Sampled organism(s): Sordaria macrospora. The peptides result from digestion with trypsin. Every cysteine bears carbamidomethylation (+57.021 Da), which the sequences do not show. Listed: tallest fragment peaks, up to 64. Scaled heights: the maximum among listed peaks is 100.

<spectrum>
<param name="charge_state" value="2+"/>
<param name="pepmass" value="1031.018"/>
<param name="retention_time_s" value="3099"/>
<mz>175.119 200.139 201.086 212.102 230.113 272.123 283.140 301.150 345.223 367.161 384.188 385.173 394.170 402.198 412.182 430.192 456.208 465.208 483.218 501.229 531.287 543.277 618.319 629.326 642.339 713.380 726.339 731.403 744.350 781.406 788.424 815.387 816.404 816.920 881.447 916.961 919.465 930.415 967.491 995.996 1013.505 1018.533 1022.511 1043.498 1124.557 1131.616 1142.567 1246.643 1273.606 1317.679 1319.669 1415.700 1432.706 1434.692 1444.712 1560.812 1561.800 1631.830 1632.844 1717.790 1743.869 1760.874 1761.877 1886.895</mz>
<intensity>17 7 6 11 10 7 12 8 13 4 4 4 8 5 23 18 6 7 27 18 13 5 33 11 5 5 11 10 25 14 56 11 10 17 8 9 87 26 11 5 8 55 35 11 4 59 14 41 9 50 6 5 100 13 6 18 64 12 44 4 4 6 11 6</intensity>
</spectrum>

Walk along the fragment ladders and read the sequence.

The precursor at m/z 1031.018 with charge 2+ has a neutral mass of 2060.021 Da.

y fragments, read from the C-terminus, starting with one water and one proton (19.018):
y1 175.119: +156.101 = R
y3 345.223: +170.104 = tentatively A + V, or G + L/I, order unknown
y(n) 531.287: +186.064 = tentatively W, or A + D, or E + G, order unknown
y(n) 618.319: +87.032 = S
y(n) 731.403: +113.084 = L/I
y(n) 788.424: +57.021 = G
y(n) 919.465: +131.041 = M
y(n) 1018.533: +99.068 = V
y(n) 1131.616: +113.083 = L/I
y(n) 1246.643: +115.027 = D
y(n) 1317.679: +71.036 = A
y(n) 1432.706: +115.027 = D
y(n) 1560.812: +128.106 = K
y(n) 1631.830: +71.018 = A
y(n) 1760.874: +129.044 = E
Step from the final y ion to the whole peptide (MH+): 300.15 = a stretch of undetermined residues

b series, read from the N-terminus, starting from a proton (1.007):
b(n) 230.113: +229.106 = tentatively Q + T, order unknown
b(n) 301.150: +71.037 = A
b(n) 430.192: +129.042 = E
b(n) 501.229: +71.037 = A
b(n) 629.326: +128.097 = K
b(n) 744.350: +115.024 = D
b(n) 815.387: +71.037 = A
b(n) 930.415: +115.028 = D
b(n) 1043.498: +113.083 = L/I
b(n) 1142.567: +99.069 = V
b(n) 1273.606: +131.039 = M
b(n) 1886.895: +613.289 = a stretch of undetermined residues
MH+ less water exceeds the last b ion by 156.12, corresponding to R

Reading, N- to C-terminus: [gap 229.106]AEAKDADLVMGLS[gap 186.064][gap 170.104]R (unresolved stretches are given as masses). Leu and Ile weigh the same, so both are written L.

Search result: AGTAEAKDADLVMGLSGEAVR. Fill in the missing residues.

229.106 = AGT (calculated 229.106)
186.064 = GE (calculated 186.064)
170.104 = AV (calculated 170.106)
Whole peptide: calculated 2060.021 Da, measured 2060.021.

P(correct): 0.99
Peak annotations:
y1: 175.119
y3: 345.223
y5: 531.287
y6: 618.319
y7: 731.403
y8: 788.424
y9: 919.465
y10: 1018.533
y11: 1131.616
y12: 1246.643
y13: 1317.679
y14: 1432.706
y15: 1560.812
y16: 1631.830
y17: 1760.874
b3: 230.113
b4: 301.150
b5: 430.192
b6: 501.229
b7: 629.326
b8: 744.350
b9: 815.387
b10: 930.415
b11: 1043.498
b12: 1142.567
b13: 1273.606
b20: 1886.895
y17-NH3: 1743.869
b3-H2O: 212.102
b4-H2O: 283.140
b5-H2O: 412.182
b6-H2O: 483.218
b8-H2O: 726.339
b12-H2O: 1124.557
a5: 402.198
parent-NH3 2+: 1022.511
AK internal: 200.139
AE internal: 201.086
AEA internal: 272.123
y17 isotope: 1761.877